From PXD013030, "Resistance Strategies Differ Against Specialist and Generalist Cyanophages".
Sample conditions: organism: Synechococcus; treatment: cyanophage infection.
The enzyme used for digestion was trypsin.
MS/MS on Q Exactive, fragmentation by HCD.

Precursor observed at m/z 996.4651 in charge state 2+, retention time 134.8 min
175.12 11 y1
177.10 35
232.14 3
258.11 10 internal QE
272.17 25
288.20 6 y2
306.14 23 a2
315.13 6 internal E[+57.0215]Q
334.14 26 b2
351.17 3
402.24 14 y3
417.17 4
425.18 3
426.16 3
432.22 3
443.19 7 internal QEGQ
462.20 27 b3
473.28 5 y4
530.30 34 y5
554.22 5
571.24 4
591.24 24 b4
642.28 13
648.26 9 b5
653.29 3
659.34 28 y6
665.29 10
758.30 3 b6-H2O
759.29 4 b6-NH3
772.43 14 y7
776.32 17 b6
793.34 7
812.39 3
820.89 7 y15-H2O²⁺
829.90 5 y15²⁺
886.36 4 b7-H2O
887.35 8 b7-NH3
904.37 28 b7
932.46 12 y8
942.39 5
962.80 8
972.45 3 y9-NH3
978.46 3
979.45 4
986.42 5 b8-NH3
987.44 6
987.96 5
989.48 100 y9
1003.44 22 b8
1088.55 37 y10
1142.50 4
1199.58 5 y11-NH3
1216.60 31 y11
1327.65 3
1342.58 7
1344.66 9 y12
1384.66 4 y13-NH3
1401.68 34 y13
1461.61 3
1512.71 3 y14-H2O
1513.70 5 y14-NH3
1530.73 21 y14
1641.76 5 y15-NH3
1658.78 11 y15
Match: FE[+57.0215]QEGQQVGC[+57.0215]IEGANLR (45%); alternatively [+57.0215]-FEQEGQQVGC[+57.0215]IEGANLR (25%); alternatively none of these (30%)
The doubt is over which residue is modified.
Neutral mass: 1990.916 Da